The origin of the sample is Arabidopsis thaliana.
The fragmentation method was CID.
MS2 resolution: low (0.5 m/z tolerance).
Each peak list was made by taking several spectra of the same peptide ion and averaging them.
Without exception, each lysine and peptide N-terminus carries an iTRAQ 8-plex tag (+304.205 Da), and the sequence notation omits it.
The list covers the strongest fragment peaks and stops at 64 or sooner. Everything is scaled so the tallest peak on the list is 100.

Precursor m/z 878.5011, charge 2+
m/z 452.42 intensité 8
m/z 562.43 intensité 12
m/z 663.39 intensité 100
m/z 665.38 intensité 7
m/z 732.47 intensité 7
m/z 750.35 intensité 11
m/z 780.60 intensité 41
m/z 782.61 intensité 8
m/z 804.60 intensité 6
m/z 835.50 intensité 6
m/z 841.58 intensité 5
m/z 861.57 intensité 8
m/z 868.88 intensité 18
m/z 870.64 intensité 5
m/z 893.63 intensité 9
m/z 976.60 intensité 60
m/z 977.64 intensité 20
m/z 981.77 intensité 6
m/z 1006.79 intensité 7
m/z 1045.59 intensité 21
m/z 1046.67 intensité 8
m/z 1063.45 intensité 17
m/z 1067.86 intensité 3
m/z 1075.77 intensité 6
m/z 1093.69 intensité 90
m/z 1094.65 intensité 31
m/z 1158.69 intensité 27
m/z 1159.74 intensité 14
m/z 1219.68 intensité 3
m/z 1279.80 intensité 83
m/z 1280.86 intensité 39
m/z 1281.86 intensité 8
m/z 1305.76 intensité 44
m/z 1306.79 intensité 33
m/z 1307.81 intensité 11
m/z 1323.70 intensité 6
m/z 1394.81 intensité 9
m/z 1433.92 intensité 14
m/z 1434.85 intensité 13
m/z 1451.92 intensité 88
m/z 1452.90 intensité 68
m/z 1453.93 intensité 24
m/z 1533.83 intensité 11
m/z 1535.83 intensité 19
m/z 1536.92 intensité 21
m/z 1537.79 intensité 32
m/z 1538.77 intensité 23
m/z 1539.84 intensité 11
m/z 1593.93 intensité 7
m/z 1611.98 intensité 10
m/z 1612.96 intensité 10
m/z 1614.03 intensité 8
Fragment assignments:
- 780.60: y4
- 893.63: y5 +L
- 1006.79: y6 +L
- 1093.69: y7 +S
- 1279.80: y9 +AD
- 1394.81: y10 +D
- 663.39: b4
- 750.35: b5 +S
- 976.60: b7 +LL
- 1305.76: b10 +SLE
- 562.43: y2-H2O
- 1075.77: y7-H2O
- 732.47: b5-H2O
- 1045.59: b8-H2O
- 1158.69: b9-H2O
- 835.50: a6
- 977.64: b7 isotope
- 1046.67: b8-H2O isotope
- 1094.65: y7 isotope
- 1159.74: b9-H2O isotope
- 1280.86: y9 isotope
- 1306.79: b10 isotope
Top candidate: GDADSLLSLEK
Confidence: 99%
Other contenders: n/a
Elemental formula: C62[13C]14H130N18[15N]2O26
Cleavages seen: 7 of 10
Protein: Photosynthetic NDH subunit of subcomplex B 1, chloroplastic (PNSB1, Q9S9N6)